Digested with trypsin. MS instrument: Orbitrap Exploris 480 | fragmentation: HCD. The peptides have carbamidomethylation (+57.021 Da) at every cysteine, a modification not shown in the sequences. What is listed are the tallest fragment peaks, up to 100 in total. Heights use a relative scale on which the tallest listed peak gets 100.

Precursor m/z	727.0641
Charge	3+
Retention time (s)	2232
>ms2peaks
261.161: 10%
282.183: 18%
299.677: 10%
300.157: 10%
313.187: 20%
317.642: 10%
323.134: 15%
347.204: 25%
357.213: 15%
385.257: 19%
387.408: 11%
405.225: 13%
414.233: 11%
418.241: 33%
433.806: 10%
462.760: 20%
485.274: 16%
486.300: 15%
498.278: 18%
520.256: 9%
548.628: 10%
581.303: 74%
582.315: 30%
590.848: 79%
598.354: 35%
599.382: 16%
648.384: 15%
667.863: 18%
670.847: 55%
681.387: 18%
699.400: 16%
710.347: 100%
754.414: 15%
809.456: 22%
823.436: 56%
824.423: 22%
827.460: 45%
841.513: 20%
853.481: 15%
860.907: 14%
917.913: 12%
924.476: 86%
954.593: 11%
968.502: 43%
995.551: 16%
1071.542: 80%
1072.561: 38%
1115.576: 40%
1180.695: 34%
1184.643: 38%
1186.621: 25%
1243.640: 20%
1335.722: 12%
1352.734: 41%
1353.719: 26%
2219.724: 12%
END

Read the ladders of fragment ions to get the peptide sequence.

The neutral mass is 2178.170 Da for the 3+ precursor at m/z 727.0641.

y-ion series, C-terminus onward, starting at 19.018 (water plus a proton):
y? 347.204: +328.186 = unidentified residues
y? 418.241: +71.037 = A
y? 581.303: +163.062 = Y
y? 710.347: +129.044 = E
y? 823.436: +113.089 = L/I
y? 924.476: +101.040 = T
y? 1071.542: +147.066 = F
y? 1184.643: +113.101 = L/I
y? 1352.734: +168.091 = a gap that may be A + P (this step gives no order)
Step from the final y ion to the whole peptide (MH+): 826.44 = unidentified residues

b series, reading in from the N-terminus, initial value a proton (1.007):
b? 313.187: +312.180 = unidentified residues
b? 414.233: +101.046 = T
b? 485.274: +71.041 = A
b? 598.354: +113.080 = L/I
b? 699.400: +101.046 = T
b? 827.460: +128.060 = Q
b? 995.551: +168.091 = a gap that may be A + P (this step gives no order)

Putting the steps together: [gap 312.180]TALTQ[gap 168.091]LFTLEYA[gap 328.186]. This is not a full sequence. Any L could be I.

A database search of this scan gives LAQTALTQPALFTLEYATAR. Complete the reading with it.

312.180 Da is LAQ, whose residues add up to 312.180.
168.091 Da is PA, whose residues add up to 168.090.
328.186 Da is TAR, whose residues add up to 328.186.
Calculated mass 2178.168 Da; observed 2178.170 Da.

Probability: 99%
Peak annotations: 710.347 (y6), 924.476 (y8), 1071.542 (y9), 581.303 (y5), 823.436 (y7), 827.460 (b8), 1352.734 (y12), 1184.643 (y10), 598.354 (b6), 418.241 (y4), 347.204 (y3), 809.456 (b8-H2O), 313.187 (b3), 681.387 (b7-H2O), 282.183 (PAL internal), 667.863 (y12-H2O²⁺), 995.551 (b10), 699.400 (b7), 485.274 (b5), 414.233 (b4), 261.161 (LF internal)
Probable co-eluting peptide: NPGAFDVEFFLAK [z=2] - 754.414 (y6), 853.481 (y7), 968.502 (y8), 1115.576 (y9), 1186.621 (y10), 1243.640 (y11)